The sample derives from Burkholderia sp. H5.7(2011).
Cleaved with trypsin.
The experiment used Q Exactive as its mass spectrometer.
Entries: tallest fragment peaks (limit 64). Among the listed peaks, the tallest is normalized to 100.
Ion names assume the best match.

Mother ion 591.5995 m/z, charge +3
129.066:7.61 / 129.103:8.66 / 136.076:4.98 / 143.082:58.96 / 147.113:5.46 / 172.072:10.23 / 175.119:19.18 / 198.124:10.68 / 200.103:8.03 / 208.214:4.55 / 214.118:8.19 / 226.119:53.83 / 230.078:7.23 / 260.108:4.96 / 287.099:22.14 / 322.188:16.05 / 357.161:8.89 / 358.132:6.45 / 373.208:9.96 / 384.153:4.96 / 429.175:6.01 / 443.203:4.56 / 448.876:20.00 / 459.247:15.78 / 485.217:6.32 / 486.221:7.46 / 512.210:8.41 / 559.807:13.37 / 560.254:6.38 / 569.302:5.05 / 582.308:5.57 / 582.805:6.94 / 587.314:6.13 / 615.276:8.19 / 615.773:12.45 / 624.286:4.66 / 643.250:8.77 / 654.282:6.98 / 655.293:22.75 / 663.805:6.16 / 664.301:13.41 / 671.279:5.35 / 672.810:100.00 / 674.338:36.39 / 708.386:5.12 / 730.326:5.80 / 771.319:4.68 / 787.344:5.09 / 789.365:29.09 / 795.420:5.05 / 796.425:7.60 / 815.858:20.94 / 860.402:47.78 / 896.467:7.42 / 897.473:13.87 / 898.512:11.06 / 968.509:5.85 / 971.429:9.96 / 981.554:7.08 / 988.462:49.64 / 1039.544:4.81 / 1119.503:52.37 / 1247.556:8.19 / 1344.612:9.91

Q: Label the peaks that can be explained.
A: 175.119: y1 +R, 322.188: y2 +F, 459.247: y3 +H, 674.338: y5 +SQ, 789.365: y6 +D, 860.402: y7 +A, 988.462: y8 +Q, 1119.503: y9 +M, 560.254: y9++, 1247.556: y10 +Q, 624.286: y10++, 1344.612: y11 +P, 672.810: y11++, 730.326: y12++ +D, 787.344: y14++ +GG, 815.858: y15++ +G, 143.082: b2 +AA, 200.103: b3 +G, 429.175: b6 +GGD, 654.282: b8 +PQ, 971.429: y8-NH3, 486.221: y8-NH3++, 615.276: y10-H2O++, 615.773: y10-NH3++, 663.805: y11-H2O++, 664.301: y11-NH3++, 129.066: AG internal, 172.072: GGG internal, 198.124: PQ-CO internal, 226.119: PQ internal, 230.078: GGD internal, 260.108: QM internal, 287.099: GGGD internal, 357.161: PQM internal, 485.217: PQMQ internal, 671.279: PQMQAD internal

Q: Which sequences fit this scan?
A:
1. AAGGGDPQMQADSQHFR 0.99

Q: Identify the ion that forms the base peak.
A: Ion: y11++. m/z: 672.810. Corresponds to the last 11 residues (PQMQADSQHFR), charge 2+.

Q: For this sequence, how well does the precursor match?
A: Computed m/z 591.5972, giving +4.0 ppm error.